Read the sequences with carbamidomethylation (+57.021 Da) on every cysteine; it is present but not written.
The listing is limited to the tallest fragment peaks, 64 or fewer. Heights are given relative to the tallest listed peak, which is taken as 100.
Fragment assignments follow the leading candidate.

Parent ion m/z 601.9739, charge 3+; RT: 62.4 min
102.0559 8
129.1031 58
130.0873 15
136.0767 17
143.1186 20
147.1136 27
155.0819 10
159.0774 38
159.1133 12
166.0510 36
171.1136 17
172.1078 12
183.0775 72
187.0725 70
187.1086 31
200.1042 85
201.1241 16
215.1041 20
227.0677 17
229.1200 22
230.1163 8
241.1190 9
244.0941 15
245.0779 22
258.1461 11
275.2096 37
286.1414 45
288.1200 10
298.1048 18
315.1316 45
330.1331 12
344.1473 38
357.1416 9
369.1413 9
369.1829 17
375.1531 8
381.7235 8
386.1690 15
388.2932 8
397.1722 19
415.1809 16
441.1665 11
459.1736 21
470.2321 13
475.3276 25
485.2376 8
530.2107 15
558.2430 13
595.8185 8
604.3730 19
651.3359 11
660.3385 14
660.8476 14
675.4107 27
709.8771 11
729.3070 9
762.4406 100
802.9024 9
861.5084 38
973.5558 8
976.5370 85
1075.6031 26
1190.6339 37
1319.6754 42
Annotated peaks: y1+ 147.1136; y2+ 275.2096; y3+ 388.2932; y4+ 475.3276; y5+ 604.3730; y6+ 675.4107; y7+ 762.4406; y7++ 381.7235; y8+ 861.5084; y9+ 976.5370; y10+ 1075.6031; y11+ 1190.6339; y11++ 595.8185; y12+ 1319.6754; y12++ 660.3385; y13++ 709.8771; y15++ 802.9024; b2+ 200.1042; b3+ 315.1316; b4+ 386.1690; b5+ 485.2376; b7+ 729.3070; y1-H2O+ 129.1031; y1-NH3+ 130.0873; y12-H2O++ 651.3359; b2-NH3+ 183.0775; b3-NH3+ 298.1048; b4-NH3+ 369.1413; a2+ 172.1078; internal AV-CO 143.1186; internal SA 159.0774; internal VS-CO 159.1133; internal AV 171.1136; internal DA 187.0725; internal VS 187.1086; internal SI 201.1241; internal DV 215.1041; internal ED-H2O 227.0677; internal VE 229.1200; internal QD 244.0941; internal ED 245.0779; internal VSA 258.1461; internal DAV 286.1414; internal SAE 288.1200; internal DVD 330.1331; internal VED 344.1473; internal SAES 375.1531; internal EDVD 459.1736; immonium E 102.0559
Assignment: AQDAVEDVDVSAESIKK
Match confidence: near certain
Elemental formula: C75H126N20O31 | Share of listed intensity explained: 86% | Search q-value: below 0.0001 | Protein match: Asr2p (ASR2, A0A1D8PTU7) | Position in protein: 109-125 | Taxon: Candida albicans | Precursor neutral mass: 1802.900 Da

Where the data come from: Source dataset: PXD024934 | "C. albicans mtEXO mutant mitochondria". Source organism: Candida albicans. For digestion, trypsin was used. Fragmentation was carried out by HCD, with LTQ Orbitrap Elite as the instrument.